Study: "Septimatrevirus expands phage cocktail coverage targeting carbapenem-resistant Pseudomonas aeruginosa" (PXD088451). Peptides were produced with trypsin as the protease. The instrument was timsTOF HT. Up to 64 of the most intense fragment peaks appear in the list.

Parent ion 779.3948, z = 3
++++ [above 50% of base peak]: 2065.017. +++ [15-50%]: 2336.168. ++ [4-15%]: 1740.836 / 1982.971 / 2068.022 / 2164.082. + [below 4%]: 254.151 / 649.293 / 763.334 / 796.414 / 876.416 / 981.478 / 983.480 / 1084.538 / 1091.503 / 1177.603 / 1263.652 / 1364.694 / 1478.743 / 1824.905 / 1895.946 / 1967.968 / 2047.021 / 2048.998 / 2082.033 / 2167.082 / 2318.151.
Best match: ATVPNLYQVHEPVSSQQPGER (confidence 80%)
Observed mass: 2335.163 Da
Peak assignments: y10+ 1084.538; y15+ 1740.836; y17+ +NL 1967.968; y18+ +P 2065.017; y19+ +V 2164.082; y18-H2O+ 2047.021; b3-H2O+ 254.151; parent+ 2336.168